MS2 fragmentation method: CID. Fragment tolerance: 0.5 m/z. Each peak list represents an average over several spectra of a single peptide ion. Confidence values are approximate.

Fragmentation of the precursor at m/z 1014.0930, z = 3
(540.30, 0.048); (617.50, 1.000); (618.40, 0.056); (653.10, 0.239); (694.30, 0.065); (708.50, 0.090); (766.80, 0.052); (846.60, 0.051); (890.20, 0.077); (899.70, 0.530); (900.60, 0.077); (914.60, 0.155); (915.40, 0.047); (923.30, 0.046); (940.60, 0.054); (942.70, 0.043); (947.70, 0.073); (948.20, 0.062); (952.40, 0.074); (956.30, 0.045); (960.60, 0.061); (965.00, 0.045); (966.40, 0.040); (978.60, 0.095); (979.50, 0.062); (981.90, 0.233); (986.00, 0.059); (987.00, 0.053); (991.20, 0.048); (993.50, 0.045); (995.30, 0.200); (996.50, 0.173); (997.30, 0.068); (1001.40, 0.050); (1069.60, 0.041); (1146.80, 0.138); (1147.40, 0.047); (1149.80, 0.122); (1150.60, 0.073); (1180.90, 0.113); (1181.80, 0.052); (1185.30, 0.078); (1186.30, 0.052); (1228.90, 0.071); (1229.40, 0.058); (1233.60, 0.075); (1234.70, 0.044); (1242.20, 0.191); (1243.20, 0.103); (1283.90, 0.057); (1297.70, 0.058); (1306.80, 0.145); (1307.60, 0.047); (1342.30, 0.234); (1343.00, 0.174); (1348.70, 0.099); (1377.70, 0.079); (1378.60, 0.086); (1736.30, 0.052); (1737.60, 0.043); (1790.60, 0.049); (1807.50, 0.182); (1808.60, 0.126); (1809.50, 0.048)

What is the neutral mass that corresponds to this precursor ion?
3039.257 Da, obtained as 3 × (m/z − 1.00728).

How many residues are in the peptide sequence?
It has 29 residues.

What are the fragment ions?
  694.30 y6
  617.50 y11++
  653.10 y12++
  846.60 y15++
  890.20 y16++
  947.70 y17++
  1069.60 y19++
  1149.80 y20++
  1185.30 y21++
  1242.20 y22++
  1306.80 y23++
  1342.30 y24++
  1377.70 y25++
  1147.40 b12
  1807.50 b18
  1001.40 b20++
  1348.70 b26++
  899.70 b26+++
  1808.60 b18 13C

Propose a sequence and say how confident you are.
{"SGAAAAENAC[Carbamidomethyl]EDDSC[Carbamidomethyl]VQAPPTEDHPDVAR": "99%"}

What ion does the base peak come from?
m/z 617.50 is assigned as y11++, that is, the last 11 residues (PPTEDHPDVAR), charge 2+.

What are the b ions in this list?
b12, b18, b20 and b26.

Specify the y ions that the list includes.
y6, y11, y12, y15, y16, y17, y19, y20, y21, y22, y23, y24 and y25.